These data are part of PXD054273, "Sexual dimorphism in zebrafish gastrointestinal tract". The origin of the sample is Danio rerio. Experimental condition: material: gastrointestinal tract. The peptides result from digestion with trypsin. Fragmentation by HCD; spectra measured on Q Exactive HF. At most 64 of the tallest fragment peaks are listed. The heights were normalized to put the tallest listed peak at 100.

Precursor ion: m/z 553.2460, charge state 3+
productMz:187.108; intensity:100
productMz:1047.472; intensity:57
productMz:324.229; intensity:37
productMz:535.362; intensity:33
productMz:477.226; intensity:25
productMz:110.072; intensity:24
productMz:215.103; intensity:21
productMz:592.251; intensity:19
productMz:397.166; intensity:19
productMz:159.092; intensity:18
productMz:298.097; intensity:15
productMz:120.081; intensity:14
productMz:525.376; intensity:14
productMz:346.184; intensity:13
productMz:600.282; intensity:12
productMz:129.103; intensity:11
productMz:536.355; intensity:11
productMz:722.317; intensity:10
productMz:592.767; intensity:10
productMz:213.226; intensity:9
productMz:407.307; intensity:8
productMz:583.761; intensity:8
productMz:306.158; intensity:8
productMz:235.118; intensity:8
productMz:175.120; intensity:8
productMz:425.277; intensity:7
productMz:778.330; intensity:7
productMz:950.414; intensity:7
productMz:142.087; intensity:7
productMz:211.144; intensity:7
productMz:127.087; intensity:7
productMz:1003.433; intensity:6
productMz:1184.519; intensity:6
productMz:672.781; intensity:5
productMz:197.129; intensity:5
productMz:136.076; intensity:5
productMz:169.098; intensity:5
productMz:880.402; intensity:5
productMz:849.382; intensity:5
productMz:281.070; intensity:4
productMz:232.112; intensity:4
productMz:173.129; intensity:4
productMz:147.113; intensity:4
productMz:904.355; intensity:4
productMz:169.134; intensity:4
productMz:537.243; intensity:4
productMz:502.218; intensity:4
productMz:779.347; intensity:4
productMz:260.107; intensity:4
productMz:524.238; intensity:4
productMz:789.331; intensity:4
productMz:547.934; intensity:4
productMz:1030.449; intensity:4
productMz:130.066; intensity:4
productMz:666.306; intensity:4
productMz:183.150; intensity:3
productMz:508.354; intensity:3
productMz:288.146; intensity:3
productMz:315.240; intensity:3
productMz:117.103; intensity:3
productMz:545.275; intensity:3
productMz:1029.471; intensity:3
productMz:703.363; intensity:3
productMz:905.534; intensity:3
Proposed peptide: DVVC[Carbamidomethyl]HPTAWDMGNR
Est. probability: 99%
Formula: C69H104N22O22S2 | Monoisotopic mass: 1656.7137 Da | Precursor error: +1.5 ppm | Share of listed intensity explained: 59% | Bonds covered: 10 of 13 | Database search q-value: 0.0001 | Protein match: Angiotensin-converting enzyme (ace2, E7F9E5) | Residues: 339-352
Fragment annotation:
productMz:187.108; intensity:100; id:a2
productMz:1047.472; intensity:57; id:y9
productMz:324.229; intensity:37; id:?
productMz:535.362; intensity:33; id:?
productMz:477.226; intensity:25; id:y4
productMz:110.072; intensity:24; id:imm. H
productMz:215.103; intensity:21; id:b2
productMz:592.251; intensity:19; id:y5
productMz:397.166; intensity:19; id:int. VC[Carbamidomethyl]H
productMz:159.092; intensity:18; id:imm. W
productMz:298.097; intensity:15; id:int. C[Carbamidomethyl]H
productMz:120.081; intensity:14; id:?
productMz:525.376; intensity:14; id:?
productMz:346.184; intensity:13; id:y3
productMz:600.282; intensity:12; id:?
productMz:129.103; intensity:11; id:?
productMz:536.355; intensity:11; id:?
productMz:722.317; intensity:10; id:y12 2+
productMz:592.767; intensity:10; id:y10 2+
productMz:213.226; intensity:9; id:?
productMz:407.307; intensity:8; id:?
productMz:583.761; intensity:8; id:y10-H2O 2+
productMz:306.158; intensity:8; id:?
productMz:235.118; intensity:8; id:int. HP
productMz:175.120; intensity:8; id:y1
productMz:425.277; intensity:7; id:?
productMz:778.330; intensity:7; id:y6
productMz:950.414; intensity:7; id:y8
productMz:142.087; intensity:7; id:?
productMz:211.144; intensity:7; id:?
productMz:127.087; intensity:7; id:?
productMz:1003.433; intensity:6; id:?
productMz:1184.519; intensity:6; id:y10
productMz:672.781; intensity:5; id:y11 2+
productMz:197.129; intensity:5; id:?
productMz:136.076; intensity:5; id:?
productMz:169.098; intensity:5; id:?
productMz:880.402; intensity:5; id:b8
productMz:849.382; intensity:5; id:?
productMz:281.070; intensity:4; id:?
productMz:232.112; intensity:4; id:int. VC[Carbamidomethyl]-CO
productMz:173.129; intensity:4; id:?
productMz:147.113; intensity:4; id:?
productMz:904.355; intensity:4; id:?
productMz:169.134; intensity:4; id:?
productMz:537.243; intensity:4; id:?
productMz:502.218; intensity:4; id:?
productMz:779.347; intensity:4; id:?
productMz:260.107; intensity:4; id:int. VC[Carbamidomethyl]
productMz:524.238; intensity:4; id:y9 2+
productMz:789.331; intensity:4; id:?
productMz:547.934; intensity:4; id:?
productMz:1030.449; intensity:4; id:y9-NH3
productMz:130.066; intensity:4; id:?
productMz:666.306; intensity:4; id:?
productMz:183.150; intensity:3; id:?
productMz:508.354; intensity:3; id:?
productMz:288.146; intensity:3; id:?
productMz:315.240; intensity:3; id:?
productMz:117.103; intensity:3; id:?
productMz:545.275; intensity:3; id:?
productMz:1029.471; intensity:3; id:y9-H2O
productMz:703.363; intensity:3; id:?
productMz:905.534; intensity:3; id:?